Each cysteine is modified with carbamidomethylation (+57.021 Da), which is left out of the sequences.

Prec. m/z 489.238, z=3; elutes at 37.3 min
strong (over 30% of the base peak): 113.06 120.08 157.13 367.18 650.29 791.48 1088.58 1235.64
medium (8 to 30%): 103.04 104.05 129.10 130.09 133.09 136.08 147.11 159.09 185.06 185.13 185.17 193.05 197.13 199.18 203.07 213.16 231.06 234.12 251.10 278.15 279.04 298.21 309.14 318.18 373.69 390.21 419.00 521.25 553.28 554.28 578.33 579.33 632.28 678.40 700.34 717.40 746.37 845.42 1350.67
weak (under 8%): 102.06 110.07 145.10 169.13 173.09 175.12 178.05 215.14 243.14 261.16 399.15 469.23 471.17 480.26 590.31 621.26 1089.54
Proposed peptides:
1) DDFSRVPEELMK	confident
PTMs: none
Theoretical neutral mass: 1464.6919 Da
Share of listed intensity explained: 34%
Neutral mass: 1464.692 Da
Order taken from the database: S4-R5, P7-L10
What each peak is:
imm. E	102.06
imm. M	104.05
imm. F	120.08
y1-H2O	129.10
y1-NH3	130.09
y1	147.11
a2	203.07
b2	231.06
y2	278.15
y6++	373.69
internal-PEEL	469.23
b5	621.26
y6	746.37
y9	1088.58
y10	1235.64
y11	1350.67

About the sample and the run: Affinity-purification mass spectrometry was used to map physical interactions between 26 SARS-CoV-2 proteins, used as baits, and human host proteins in cultured human cells, to find druggable host factors. Protease: trypsin. Measured on Q Exactive Plus.